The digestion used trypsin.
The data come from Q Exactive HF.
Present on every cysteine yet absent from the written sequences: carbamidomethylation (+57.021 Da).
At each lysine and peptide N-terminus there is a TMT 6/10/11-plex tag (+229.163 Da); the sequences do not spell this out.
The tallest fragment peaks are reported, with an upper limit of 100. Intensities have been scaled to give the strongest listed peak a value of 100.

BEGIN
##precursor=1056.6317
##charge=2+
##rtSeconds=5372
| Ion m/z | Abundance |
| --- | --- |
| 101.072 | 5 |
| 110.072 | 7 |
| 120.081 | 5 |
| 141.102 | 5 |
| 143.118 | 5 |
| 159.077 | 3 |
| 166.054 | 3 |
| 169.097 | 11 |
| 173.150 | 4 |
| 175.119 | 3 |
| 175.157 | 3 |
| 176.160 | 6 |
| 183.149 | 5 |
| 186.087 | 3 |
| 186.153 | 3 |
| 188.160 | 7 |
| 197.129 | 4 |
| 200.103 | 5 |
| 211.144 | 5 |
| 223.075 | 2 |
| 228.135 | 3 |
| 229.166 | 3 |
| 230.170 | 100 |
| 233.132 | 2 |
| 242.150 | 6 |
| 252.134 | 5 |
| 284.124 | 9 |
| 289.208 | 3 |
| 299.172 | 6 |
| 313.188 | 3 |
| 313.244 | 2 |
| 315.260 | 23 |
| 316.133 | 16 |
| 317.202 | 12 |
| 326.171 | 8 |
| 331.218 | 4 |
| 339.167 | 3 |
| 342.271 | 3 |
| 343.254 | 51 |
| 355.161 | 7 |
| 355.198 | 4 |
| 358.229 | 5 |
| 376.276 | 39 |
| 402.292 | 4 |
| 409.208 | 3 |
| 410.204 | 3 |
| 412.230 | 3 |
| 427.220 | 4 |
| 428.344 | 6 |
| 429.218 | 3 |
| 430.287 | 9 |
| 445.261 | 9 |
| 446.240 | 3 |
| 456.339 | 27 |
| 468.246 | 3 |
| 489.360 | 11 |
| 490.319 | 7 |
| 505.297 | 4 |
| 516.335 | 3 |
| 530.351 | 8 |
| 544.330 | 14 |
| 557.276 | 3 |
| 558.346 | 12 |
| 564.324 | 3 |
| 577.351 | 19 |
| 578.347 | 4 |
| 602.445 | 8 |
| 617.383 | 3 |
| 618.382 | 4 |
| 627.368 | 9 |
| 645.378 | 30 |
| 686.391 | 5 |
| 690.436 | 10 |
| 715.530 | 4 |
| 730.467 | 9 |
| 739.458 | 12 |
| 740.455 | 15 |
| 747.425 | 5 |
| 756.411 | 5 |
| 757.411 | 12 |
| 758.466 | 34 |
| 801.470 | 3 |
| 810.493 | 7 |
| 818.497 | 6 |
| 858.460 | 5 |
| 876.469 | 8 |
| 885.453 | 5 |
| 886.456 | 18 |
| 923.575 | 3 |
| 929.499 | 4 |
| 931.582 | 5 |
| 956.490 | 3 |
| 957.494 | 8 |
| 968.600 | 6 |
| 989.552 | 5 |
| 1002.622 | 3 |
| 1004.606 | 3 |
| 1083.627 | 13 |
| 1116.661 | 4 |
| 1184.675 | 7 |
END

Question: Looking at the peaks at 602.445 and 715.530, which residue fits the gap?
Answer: With a residue mass of 113.084, leucine or isoleucine (L/I) matches the gap of 113.085.

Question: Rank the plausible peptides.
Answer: LLPADALANCELLLK
How sure: secure, 99%

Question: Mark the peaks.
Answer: 376.276 y1 | 489.360 y2 | 602.445 y3 | 715.530 y4 | 1004.606 y6 | 343.254 b1 | 456.339 b2 | 739.458 b5 | 810.493 b6 | 923.575 b7 | 315.260 a1 | 428.344 a2 | 284.124 int(PAD) | 299.172 int(LAN) | 355.161 int(PADA) | 468.246 int(PADAL) | 230.170 cleaved tag

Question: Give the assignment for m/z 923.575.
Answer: The peak at m/z 923.575 is b7: the first 7 residues (LLPADAL), charge 1+.

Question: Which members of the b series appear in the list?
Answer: b1, b2, b5, b6 and b7.

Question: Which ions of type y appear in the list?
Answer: y1, y2, y3, y4 and y6.